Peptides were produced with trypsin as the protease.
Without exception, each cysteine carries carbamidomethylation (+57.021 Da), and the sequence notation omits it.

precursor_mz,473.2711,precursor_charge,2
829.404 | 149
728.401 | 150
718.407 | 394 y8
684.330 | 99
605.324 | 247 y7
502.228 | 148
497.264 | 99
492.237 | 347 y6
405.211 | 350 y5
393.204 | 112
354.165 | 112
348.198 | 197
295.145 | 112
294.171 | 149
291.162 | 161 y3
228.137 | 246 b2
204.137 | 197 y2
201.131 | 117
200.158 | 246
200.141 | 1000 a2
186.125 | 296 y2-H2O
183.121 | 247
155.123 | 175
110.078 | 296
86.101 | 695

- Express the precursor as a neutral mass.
  The neutral mass is 944.528 Da, from (m/z − 1.00728) × 2.

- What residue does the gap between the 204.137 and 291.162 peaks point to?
  The residue matching the gap of 87.025 is serine (S), residue mass 87.032.

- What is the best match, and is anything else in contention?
  NILLSGGSGK 0.99

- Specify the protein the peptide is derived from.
  mannose-1-phosphate guanylyltransferase (EGV97_00425, A0A3N5D2E8, Helicobacter pylori), residues 5 to 14 (not unique: other genes encoding it, 29).

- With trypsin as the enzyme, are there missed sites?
  None were missed.

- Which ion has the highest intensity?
  The signal at m/z 200.141 is annotated a2: the first 2 residues (NI), charge 1+, minus CO.

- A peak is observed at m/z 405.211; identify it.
  That's y5 at m/z 405.211, in other words the last 5 residues (GGSGK), charge 1+.